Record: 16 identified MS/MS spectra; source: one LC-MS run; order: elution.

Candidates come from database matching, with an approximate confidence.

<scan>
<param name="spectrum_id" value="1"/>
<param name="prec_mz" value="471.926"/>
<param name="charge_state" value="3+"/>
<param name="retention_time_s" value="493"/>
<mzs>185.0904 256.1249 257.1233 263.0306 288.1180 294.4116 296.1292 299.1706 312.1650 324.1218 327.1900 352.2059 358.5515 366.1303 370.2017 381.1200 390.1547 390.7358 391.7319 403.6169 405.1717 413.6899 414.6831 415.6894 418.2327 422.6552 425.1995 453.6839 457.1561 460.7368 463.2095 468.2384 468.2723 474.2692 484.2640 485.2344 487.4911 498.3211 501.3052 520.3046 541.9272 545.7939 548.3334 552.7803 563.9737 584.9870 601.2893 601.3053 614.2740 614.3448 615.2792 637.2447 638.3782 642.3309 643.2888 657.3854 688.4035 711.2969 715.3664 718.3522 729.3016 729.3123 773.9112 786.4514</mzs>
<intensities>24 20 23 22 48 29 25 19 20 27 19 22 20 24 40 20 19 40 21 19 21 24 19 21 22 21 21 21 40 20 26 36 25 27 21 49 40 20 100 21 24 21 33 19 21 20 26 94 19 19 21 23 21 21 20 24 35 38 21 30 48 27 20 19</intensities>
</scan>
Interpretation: IVTGEEQGVPKEK
Match probability: 0.90
Lower-ranked matches: none
Calculated monoisotopic mass: 1412.7511 Da | Share of listed intensity explained: 14% | Observed mass: 1412.756 Da
Assigned peaks:
ion	m/z
y4	501.3052
y6	657.3854
y11++	601.3053
y12-NH3++	642.3309
Probable co-eluting peptide: DPDEDLTH, 2+, precursor 471.20. Ions: y2 257.1233, b4 457.1561, y4 485.2344, y5 614.2740, y6 729.3016

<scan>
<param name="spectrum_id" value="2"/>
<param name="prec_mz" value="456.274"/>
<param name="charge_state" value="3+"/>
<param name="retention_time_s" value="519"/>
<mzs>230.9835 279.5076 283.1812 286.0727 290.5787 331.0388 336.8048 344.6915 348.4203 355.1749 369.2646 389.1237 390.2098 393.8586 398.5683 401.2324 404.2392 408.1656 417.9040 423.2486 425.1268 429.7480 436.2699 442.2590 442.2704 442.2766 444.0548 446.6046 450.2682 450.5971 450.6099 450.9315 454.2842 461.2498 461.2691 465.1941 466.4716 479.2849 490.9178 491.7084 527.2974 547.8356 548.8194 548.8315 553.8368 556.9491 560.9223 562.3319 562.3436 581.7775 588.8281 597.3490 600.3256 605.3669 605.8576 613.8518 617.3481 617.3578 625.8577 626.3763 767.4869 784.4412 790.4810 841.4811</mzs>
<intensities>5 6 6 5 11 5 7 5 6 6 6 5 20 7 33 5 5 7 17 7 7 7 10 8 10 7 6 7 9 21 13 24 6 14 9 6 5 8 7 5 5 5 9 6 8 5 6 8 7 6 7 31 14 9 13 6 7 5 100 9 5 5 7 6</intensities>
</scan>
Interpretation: VGPRVGLARAQSR
Match probability: 0.99
Lower-ranked matches: none
Calculated monoisotopic mass: 1365.7953 Da | Share of listed intensity explained: 47% | Observed mass: 1365.800 Da
Assigned peaks:
ion	m/z
y3	390.2098
y4	461.2498
y5	617.3481
y6++	344.6915
y7++	401.2324
y8++	429.7480
y9++	479.2849
y11++	605.8576
y11+++	404.2392
y12+++	423.2486
y5-NH3	600.3256
y7-NH3	784.4412
y10-NH3++	548.8194
y11-NH3++	597.3490
y12-NH3++	625.8577
p-H2O+++	450.2682
p-NH3+++	450.5971
p-NH3+++ isotope	450.9315

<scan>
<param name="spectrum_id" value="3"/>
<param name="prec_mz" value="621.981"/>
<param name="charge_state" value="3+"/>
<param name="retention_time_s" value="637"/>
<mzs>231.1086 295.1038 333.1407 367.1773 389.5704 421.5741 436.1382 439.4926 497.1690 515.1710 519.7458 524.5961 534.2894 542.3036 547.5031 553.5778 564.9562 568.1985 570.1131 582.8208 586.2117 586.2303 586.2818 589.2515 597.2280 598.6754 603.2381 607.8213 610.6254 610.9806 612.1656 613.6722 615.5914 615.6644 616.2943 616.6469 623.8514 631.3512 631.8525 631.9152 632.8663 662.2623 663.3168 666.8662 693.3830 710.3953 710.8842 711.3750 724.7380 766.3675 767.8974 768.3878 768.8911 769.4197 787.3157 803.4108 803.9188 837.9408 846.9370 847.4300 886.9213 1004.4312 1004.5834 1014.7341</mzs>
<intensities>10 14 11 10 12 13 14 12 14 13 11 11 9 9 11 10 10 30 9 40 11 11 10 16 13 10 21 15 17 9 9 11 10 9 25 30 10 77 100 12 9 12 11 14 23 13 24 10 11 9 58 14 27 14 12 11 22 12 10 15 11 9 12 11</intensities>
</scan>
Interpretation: GNSADSAPPPGRHGQLFR
Match probability: 0.90
Lower-ranked matches: none
Calculated monoisotopic mass: 1862.9136 Da | Share of listed intensity explained: 40% | Observed mass: 1862.921 Da
Assigned peaks:
ion	m/z
y9++	534.2894
y10++	582.8208
y11++	631.3512
y12++	666.8662
y13++	710.3953
y14++	767.8974
y15++	803.4108
y16++	846.9370
y16+++	564.9562
b7	603.2381
y16-H2O++	837.9408
b6-NH3	515.1710
b7-NH3	586.2117
a3	231.1086
p-NH3+++	616.2943
y11++ isotope	631.8525

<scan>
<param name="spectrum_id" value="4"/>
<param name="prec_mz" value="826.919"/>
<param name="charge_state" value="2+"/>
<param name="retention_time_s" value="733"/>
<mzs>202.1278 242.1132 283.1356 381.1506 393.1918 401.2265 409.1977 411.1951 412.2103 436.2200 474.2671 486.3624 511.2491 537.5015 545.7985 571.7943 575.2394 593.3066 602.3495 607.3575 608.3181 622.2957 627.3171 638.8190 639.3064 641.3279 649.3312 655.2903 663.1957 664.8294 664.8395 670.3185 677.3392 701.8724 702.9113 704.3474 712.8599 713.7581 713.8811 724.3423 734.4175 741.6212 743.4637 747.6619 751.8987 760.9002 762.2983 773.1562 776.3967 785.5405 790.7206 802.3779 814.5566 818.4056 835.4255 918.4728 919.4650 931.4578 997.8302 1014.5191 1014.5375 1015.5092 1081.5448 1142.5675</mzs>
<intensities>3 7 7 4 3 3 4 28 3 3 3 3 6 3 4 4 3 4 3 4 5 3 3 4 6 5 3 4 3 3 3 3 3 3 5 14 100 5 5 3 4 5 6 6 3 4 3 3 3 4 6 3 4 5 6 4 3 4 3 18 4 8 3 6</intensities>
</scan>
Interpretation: DLPGQQPVSEQAQQK
Match probability: 0.90
Lower-ranked matches: none
Calculated monoisotopic mass: 1651.8166 Da | Share of listed intensity explained: 51% | Observed mass: 1651.823 Da
Assigned peaks:
ion	m/z
y4	474.2671
y7	818.4056
y9	1014.5191
y10	1142.5675
y10++	571.7943
y13++	712.8599
b5	511.2491
b6	639.3064
b8	835.4255
y11-NH3++	627.3171
y13-NH3++	704.3474
y14-NH3++	760.9002
int. PGQQ	411.1951

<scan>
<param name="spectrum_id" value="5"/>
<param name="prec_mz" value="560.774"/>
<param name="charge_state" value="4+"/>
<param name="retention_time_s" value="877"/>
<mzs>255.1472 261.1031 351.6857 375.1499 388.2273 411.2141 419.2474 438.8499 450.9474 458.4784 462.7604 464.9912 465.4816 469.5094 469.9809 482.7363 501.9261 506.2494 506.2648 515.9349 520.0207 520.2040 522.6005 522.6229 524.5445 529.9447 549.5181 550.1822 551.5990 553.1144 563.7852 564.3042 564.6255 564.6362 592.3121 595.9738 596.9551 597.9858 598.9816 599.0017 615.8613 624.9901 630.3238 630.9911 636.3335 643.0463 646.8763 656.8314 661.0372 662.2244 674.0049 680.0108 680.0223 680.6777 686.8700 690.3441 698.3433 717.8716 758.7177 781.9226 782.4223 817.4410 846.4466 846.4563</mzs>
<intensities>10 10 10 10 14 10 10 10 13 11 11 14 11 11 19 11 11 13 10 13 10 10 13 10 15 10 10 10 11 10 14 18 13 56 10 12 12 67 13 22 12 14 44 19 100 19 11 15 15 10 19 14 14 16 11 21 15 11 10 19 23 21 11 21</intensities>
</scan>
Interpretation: DSMDTGAGSIREAGGAFGKREK
Match probability: 0.90
Lower-ranked matches: none
Calculated monoisotopic mass: 2239.0651 Da | Share of listed intensity explained: 26% | Observed mass: 2239.067 Da
Assigned peaks:
ion	m/z
y15++	781.9226
y16++	817.4410
y17+++	564.3042
y18+++	597.9858
y19+++	636.3335
y20+++	680.0108
b5	550.1822
y15++ isotope	782.4223

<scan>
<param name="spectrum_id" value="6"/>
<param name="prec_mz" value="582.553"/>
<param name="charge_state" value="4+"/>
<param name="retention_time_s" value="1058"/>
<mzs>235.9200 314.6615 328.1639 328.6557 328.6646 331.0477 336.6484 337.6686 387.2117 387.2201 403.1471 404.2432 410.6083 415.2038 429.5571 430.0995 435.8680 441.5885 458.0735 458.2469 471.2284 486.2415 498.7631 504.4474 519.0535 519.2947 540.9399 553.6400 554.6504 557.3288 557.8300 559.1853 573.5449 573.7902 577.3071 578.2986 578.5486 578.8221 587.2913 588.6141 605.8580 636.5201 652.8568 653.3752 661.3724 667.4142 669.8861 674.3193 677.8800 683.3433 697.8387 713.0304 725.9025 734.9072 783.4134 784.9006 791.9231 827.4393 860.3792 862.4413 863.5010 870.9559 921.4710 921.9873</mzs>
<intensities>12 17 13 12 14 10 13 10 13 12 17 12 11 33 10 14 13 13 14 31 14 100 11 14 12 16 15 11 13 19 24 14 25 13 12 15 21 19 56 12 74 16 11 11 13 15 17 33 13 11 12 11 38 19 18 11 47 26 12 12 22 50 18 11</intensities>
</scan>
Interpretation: GRNSATSADEQPHIGNYRLLK
Match probability: 0.99
Lower-ranked matches: none
Calculated monoisotopic mass: 2326.1778 Da | Share of listed intensity explained: 59% | Observed mass: 2326.183 Da
Assigned peaks:
ion	m/z
y7	863.5010
y9++	557.3288
y10++	605.8580
y10+++	404.2432
y11++	669.8861
y13++	791.9231
y14++	827.4393
y15++	870.9559
y16++	921.4710
b4	415.2038
b5	486.2415
b6	587.2913
b7	674.3193
b7++	337.6686
b9	860.3792
y11-NH3++	661.3724
y12-NH3++	725.9025
y13-NH3++	783.4134
y15-NH3++	862.4413
b7-H2O++	328.6557
a4	387.2117
a5	458.2469
p-NH3++++	578.2986
int. SADE	403.1471
y9++ isotope	557.8300
p-NH3++++ isotope	578.5486

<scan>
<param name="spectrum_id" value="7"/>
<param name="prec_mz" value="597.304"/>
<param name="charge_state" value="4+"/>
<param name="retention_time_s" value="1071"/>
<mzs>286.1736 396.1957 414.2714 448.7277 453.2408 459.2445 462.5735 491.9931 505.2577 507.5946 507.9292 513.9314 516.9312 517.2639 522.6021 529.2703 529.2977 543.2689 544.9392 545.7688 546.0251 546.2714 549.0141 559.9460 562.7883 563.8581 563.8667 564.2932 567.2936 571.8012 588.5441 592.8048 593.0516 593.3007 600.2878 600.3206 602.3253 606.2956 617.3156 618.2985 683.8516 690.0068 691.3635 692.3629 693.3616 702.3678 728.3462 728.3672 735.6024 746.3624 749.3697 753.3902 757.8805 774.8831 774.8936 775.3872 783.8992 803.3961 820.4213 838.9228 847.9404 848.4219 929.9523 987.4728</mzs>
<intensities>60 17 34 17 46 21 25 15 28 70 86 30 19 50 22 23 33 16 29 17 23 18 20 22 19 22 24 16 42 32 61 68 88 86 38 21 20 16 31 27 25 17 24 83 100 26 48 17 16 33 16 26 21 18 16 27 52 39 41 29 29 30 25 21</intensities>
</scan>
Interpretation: EAGRFGQKTGKGWYQYDKPLG
Match probability: 0.90
Lower-ranked matches: none
Calculated monoisotopic mass: 2385.1866 Da | Share of listed intensity explained: 49% | Observed mass: 2385.187 Da
Assigned peaks:
ion	m/z
y3	286.1736
y4	414.2714
y5	529.2977
y6	692.3629
y7	820.4213
b6	618.2985
b7	746.3624
b13++	702.3678
b14++	783.8992
b15++	847.9404
y7-NH3	803.3961
b4-H2O	396.1957
b5-H2O	543.2689
b6-H2O	600.2878
b7-H2O	728.3462
b11-H2O++	571.8012
b12-H2O++	600.3206
b13-H2O++	693.3616
b14-H2O++	774.8936
b14-NH3++	775.3872
b15-H2O++	838.9228
p-H2O++++	592.8048
p-NH3++++	593.0516
p-NH3++++ isotope	593.3007

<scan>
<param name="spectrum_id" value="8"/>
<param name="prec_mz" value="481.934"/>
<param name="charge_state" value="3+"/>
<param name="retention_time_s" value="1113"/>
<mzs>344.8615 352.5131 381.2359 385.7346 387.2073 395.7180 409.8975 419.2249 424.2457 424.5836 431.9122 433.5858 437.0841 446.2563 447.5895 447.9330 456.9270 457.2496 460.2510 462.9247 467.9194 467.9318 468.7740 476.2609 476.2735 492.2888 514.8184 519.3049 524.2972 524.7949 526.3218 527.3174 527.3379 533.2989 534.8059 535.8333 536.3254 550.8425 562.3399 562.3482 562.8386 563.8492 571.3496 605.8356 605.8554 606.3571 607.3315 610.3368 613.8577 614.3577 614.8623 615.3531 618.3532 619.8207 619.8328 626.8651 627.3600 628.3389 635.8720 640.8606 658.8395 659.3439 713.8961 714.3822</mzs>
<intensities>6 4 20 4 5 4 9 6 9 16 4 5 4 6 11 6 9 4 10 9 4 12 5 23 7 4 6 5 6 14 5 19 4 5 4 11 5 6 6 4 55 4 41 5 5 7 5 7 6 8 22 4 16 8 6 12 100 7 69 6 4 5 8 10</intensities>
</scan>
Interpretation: [Acetyl]-MEAATRRRQLLG
Match probability: 0.90
Lower-ranked matches: none
Calculated monoisotopic mass: 1442.7776 Da | Share of listed intensity explained: 51% | Observed mass: 1442.780 Da
Assigned peaks:
ion	m/z
y9++	535.8333
y10++	571.3496
y10+++	381.2359
y11++	635.8720
b10++	628.3389
y9-NH3++	527.3174
y10-H2O++	562.3399
y10-NH3++	562.8386
y11-H2O++	626.8651
y11-NH3++	627.3600
b10-NH3++	619.8207
p-NH3+++	476.2609

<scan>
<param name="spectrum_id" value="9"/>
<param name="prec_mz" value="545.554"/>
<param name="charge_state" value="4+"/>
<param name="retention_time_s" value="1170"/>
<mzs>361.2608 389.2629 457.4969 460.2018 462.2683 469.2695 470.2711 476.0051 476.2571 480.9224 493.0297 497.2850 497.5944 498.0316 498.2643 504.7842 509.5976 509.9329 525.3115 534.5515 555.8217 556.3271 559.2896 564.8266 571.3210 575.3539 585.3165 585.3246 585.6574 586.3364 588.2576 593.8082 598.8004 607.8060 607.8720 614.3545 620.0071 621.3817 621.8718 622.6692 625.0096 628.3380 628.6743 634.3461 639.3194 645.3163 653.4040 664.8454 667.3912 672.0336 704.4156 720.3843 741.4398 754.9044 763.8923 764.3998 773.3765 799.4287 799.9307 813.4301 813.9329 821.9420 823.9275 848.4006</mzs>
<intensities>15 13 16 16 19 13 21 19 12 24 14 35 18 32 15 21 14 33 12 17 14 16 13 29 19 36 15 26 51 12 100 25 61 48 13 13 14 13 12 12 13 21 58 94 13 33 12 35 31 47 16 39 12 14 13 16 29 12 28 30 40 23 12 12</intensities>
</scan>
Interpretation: GAGRMDGKPRTSPKSVKFLF
Match probability: 0.90
Lower-ranked matches: none
Calculated monoisotopic mass: 2178.1732 Da | Share of listed intensity explained: 43% | Observed mass: 2178.187 Da
Assigned peaks:
ion	m/z
y5	653.4040
b6	588.2576
b8	773.3765
b12++	607.8060
b14++	720.3843
b15++	763.8923
b15+++	509.5976
b16++	813.4301
b17+++	585.3246
b18+++	634.3461
b19+++	672.0336
b12-H2O++	598.8004
b15-H2O++	754.9044
int. GRMD	460.2018
int. PRTSPK	667.3912
b17+++ isotope	585.6574
b15++ isotope	764.3998
b16++ isotope	813.9329

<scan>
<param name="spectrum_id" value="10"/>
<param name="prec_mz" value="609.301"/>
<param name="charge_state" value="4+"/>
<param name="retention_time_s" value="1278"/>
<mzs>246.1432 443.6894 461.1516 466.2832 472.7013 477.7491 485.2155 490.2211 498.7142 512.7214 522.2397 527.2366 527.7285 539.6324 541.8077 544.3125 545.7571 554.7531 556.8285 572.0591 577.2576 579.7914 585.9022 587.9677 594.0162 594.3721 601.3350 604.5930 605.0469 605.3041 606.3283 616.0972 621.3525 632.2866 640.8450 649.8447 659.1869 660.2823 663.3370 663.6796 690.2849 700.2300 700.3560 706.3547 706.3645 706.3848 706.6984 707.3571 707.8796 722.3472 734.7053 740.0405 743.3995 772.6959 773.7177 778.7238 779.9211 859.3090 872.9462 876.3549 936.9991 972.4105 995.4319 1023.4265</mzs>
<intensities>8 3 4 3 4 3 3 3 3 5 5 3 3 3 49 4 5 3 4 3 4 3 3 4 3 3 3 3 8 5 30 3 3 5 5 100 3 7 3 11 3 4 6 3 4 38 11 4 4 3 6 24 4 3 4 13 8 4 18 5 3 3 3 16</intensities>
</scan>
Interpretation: TDTEDKGEFLSEGGGVRGPRVVE
Match probability: 0.90
Lower-ranked matches: none
Calculated monoisotopic mass: 2433.1772 Da | Share of listed intensity explained: 61% | Observed mass: 2433.175 Da
Assigned peaks:
ion	m/z
y11++	541.8077
y12++	606.3283
y13++	649.8447
y14++	706.3848
y15++	779.9211
y17++	872.9462
y18++	936.9991
y19+++	663.3370
y20+++	706.3547
y21+++	740.0405
b6	690.2849
b8	876.3549
b9	1023.4265
y13-H2O++	640.8450
a9	995.4319
p-NH3++++	605.0469
int. DTED	461.1516

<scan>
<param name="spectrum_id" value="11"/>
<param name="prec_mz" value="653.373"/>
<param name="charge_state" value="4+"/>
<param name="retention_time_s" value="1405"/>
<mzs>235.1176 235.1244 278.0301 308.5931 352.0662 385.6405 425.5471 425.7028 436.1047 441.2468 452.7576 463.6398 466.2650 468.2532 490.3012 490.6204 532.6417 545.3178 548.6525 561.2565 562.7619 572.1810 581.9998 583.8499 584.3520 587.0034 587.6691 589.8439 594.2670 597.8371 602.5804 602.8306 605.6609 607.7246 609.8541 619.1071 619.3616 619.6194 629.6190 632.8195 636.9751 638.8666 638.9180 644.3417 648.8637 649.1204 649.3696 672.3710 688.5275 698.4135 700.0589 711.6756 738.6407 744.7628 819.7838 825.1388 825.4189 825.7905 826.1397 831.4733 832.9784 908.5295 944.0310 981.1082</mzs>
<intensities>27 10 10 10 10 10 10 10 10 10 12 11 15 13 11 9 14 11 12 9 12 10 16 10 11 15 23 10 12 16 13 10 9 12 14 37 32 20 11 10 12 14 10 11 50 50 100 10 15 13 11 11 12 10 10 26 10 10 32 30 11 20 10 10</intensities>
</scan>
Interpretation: HPFLTKAGPPASIVPLMRQHRTR
Match probability: 0.90
Lower-ranked matches: none
Calculated monoisotopic mass: 2609.4489 Da | Share of listed intensity explained: 41% | Observed mass: 2609.463 Da
Assigned peaks:
ion	m/z
y9++	597.8371
y14++	831.4733
y15+++	587.0034
y17++	944.0310
y22+++	825.1388
y22++++	619.1071
b2	235.1176
b12++	602.8306
b9-H2O++	466.2650
p-H2O++++	648.8637
p-NH3++++	649.1204
int. FLTK	490.3012
y22++++ isotope	619.3616
p-NH3++++ isotope	649.3696

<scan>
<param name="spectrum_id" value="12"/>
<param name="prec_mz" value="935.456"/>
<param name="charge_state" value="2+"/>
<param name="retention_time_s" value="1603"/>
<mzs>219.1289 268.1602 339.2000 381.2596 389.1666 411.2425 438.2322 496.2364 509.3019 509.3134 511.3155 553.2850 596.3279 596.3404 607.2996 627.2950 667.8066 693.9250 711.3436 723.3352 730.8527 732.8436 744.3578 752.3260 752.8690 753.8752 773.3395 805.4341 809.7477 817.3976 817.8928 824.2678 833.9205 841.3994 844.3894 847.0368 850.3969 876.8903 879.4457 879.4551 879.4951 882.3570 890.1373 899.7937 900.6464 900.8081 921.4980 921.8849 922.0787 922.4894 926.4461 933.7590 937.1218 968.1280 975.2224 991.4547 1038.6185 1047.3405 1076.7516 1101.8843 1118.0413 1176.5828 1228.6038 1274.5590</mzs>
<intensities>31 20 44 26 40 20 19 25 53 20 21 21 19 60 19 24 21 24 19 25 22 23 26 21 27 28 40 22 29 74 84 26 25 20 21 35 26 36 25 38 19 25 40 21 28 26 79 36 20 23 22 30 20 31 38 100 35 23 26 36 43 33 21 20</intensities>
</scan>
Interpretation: AVPIQSPADPEASGTTELS
Match probability: 0.90
Lower-ranked matches: none
Calculated monoisotopic mass: 1868.9004 Da | Share of listed intensity explained: 16% | Observed mass: 1868.897 Da
Assigned peaks:
ion	m/z
y6	607.2996
y10	991.4547
y13	1274.5590
b5	509.3134
b6	596.3404
b9	879.4551
b12	1176.5828
p-H2O++	926.4461

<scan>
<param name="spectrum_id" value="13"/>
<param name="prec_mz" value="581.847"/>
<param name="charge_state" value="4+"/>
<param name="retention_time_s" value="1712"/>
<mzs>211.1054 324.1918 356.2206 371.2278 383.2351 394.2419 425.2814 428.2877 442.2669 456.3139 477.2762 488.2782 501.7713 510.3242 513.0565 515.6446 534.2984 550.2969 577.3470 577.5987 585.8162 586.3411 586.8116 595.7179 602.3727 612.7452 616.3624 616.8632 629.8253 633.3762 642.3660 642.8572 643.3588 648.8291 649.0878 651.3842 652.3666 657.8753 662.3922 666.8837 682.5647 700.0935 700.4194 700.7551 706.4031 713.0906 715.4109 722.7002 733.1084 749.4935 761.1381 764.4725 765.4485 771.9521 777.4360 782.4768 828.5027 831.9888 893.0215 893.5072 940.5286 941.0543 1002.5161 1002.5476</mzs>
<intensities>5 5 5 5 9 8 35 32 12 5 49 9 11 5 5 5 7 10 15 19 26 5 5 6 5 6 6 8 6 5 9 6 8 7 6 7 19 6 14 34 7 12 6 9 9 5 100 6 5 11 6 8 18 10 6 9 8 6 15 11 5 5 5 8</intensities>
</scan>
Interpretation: QVIAKELLPTKDRQYLPALK
Match probability: 0.90
Lower-ranked matches: none
Calculated monoisotopic mass: 2323.3628 Da | Share of listed intensity explained: 57% | Observed mass: 2323.359 Da
Assigned peaks:
ion	m/z
y4	428.2877
y10++	616.3624
y11++	666.8837
y12++	715.4109
y12+++	477.2762
y13++	771.9521
y14++	828.5027
y15++	893.0215
b7	782.4768
y11-H2O++	657.8753
y12-H2O++	706.4031
b2-NH3	211.1054
b3-NH3	324.1918
b4-H2O	394.2419
b6-H2O	651.3842
b6-NH3	652.3666
b7-H2O	764.4725
b7-NH3	765.4485
b11-H2O++	602.3727
b16-NH3++	940.5286
p-H2O++++	577.3470
p-NH3++++	577.5987
int. ELL	356.2206
int. KEL	371.2278
int. IAKE	442.2669
y10++ isotope	616.8632

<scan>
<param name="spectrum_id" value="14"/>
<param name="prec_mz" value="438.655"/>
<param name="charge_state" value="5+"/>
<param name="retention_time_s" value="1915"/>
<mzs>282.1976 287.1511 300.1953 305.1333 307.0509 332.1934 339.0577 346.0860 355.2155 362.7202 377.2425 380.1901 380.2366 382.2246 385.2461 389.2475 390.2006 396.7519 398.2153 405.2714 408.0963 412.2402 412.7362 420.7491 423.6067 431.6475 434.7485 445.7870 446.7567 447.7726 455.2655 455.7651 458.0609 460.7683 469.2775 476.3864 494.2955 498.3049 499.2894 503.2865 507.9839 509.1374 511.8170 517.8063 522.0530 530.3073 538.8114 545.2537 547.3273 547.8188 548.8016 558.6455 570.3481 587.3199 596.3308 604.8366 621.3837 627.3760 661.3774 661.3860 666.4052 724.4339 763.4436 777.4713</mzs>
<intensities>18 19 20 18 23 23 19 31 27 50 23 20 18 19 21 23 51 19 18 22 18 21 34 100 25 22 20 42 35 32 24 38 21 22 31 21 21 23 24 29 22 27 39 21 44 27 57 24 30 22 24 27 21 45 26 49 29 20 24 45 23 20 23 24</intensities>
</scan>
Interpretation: SGPKKQELLDALIRHLEKN
Match probability: 0.90
Lower-ranked matches: none
Calculated monoisotopic mass: 2188.2328 Da | Share of listed intensity explained: 28% | Observed mass: 2188.239 Da
Assigned peaks:
ion	m/z
y3	390.2006
y4	503.2865
y7++	455.2655
y8++	511.8170
y9++	547.3273
y10++	604.8366
y11++	661.3860
b5	498.3049
b8++	434.7485
b10++	548.8016
y7-NH3++	446.7567
y9-NH3++	538.8114
y10-NH3++	596.3308
int. KQEL	499.2894
int. PKKQEL	724.4339

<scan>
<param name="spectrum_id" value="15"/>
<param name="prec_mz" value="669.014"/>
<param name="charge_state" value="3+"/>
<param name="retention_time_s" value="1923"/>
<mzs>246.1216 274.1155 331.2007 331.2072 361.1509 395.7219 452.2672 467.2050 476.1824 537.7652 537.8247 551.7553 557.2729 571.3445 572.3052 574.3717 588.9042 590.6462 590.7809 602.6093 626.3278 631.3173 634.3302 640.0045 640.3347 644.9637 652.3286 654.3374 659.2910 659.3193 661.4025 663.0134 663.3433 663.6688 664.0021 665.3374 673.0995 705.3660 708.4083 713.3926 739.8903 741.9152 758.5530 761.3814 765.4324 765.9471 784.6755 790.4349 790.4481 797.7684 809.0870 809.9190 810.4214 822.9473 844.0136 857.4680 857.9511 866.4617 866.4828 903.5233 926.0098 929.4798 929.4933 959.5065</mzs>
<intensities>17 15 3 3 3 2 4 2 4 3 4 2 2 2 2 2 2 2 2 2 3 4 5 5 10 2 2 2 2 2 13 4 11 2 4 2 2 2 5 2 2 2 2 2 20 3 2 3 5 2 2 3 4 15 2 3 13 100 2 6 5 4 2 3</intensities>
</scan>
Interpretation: SWSDNWRGIIESKRASL
Match probability: 0.99
Lower-ranked matches: none
Calculated monoisotopic mass: 2004.0177 Da | Share of listed intensity explained: 72% | Observed mass: 2004.020 Da
Assigned peaks:
ion	m/z
y5	574.3717
y6	661.4025
y6++	331.2007
y7	790.4481
y7++	395.7219
y8	903.5233
y8++	452.2672
y12++	708.4083
y13++	765.4324
y14++	822.9473
y15++	866.4617
y16++	959.5065
y16+++	640.0045
b2	274.1155
b3	361.1509
b4	476.1824
b9++	551.7553
y15-H2O++	857.4680
y15-NH3++	857.9511
a2	246.1216
p-H2O+++	663.0134
p-NH3+++	663.3433
y16+++ isotope	640.3347

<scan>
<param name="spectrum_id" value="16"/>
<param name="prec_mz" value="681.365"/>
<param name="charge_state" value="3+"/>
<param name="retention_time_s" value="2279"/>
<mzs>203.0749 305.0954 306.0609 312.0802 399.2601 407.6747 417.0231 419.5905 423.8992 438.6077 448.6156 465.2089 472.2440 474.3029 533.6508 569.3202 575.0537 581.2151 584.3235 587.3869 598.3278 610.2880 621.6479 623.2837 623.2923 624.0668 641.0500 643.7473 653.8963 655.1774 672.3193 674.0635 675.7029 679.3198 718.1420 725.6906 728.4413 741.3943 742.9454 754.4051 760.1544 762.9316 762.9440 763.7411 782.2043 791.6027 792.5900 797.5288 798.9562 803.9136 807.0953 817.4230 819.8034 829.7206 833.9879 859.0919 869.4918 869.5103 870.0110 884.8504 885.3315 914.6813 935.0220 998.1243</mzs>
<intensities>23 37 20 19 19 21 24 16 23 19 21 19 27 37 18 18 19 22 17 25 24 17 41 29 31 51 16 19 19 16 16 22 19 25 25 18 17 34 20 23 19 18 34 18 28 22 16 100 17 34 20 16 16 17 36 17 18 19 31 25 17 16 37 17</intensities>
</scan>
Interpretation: [Acetyl]-MMAAAAERNKEPILSVLR
Match probability: 0.90
Lower-ranked matches: none
Calculated monoisotopic mass: 2041.0813 Da | Share of listed intensity explained: 29% | Observed mass: 2041.073 Da
Assigned peaks:
ion	m/z
y4	474.3029
y5	587.3869
y7	797.5288
y7++	399.2601
y13++	762.9440
y15++	833.9879
y16++	869.5103
y17++	935.0220
b2	305.0954
b11++	623.2923
y11-H2O++	653.8963
p-NH3+++	675.7029
y16++ isotope	870.0110

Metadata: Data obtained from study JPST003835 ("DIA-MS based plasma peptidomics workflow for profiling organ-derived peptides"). The sample derives from Mus musculus. Recorded for this sample: material: kidney; extract: endogenous peptide extract. Sample preparation did not include digestion with a protease. Run on timsTOF HT.